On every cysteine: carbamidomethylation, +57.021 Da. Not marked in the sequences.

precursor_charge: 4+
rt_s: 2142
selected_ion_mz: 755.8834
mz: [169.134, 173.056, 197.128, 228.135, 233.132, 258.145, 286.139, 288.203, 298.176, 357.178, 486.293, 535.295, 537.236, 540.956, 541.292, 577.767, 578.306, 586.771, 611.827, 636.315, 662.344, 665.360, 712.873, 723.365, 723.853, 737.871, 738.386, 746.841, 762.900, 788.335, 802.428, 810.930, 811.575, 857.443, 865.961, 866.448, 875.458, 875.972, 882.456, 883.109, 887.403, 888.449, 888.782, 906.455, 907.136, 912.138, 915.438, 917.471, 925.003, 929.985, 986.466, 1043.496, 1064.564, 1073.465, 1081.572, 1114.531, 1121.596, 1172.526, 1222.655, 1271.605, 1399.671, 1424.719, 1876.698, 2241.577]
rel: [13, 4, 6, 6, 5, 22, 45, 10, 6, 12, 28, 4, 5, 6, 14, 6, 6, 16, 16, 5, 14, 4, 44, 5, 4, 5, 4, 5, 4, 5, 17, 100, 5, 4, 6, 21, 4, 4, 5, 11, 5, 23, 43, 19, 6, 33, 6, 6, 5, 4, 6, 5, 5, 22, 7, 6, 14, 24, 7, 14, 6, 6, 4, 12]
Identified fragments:
m/z 169.134: PV-CO internal
m/z 173.056: b2
m/z 197.128: PV internal
m/z 228.135: QV internal
m/z 258.145: a3
m/z 286.139: b3
m/z 298.176: PVT internal
m/z 357.178: b4
m/z 486.293: y4
m/z 537.236: b10++
m/z 540.956: y15+++
m/z 541.292: y15+++ iso1
m/z 577.767: b11-H2O++
m/z 586.771: b11++
m/z 611.827: y11++
m/z 636.315: b12++
m/z 662.344: y12++
m/z 712.873: y13++
m/z 802.428: y15-NH3++
m/z 810.930: y15++
m/z 865.961: y16-H2O++
m/z 866.448: y16-NH3++
m/z 888.449: y24+++
m/z 888.782: y24+++ iso1
m/z 912.138: y25+++
m/z 1064.564: y9
m/z 1073.465: b10
m/z 1081.572: y20++
m/z 1121.596: y10
m/z 1172.526: b11
m/z 1222.655: y11
m/z 1271.605: b12
m/z 1399.671: b13
m/z 1424.719: y13
Candidate: DGLASYNHSQVVQPVTTTGPEHSKPLEK selected as M+1 - good
Calculated monoisotopic mass: 3018.5047 Da | Share of listed intensity explained: 78% | Protein's organism: Homo sapiens | Stretches of unproven order: D1-G2, S5-H8, S9-Q10, P14-V15, P20-K24, P25-K28

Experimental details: The sample was obtained from Homo sapiens. The sample was digested using trypsin. The experiment used HCD for fragmentation.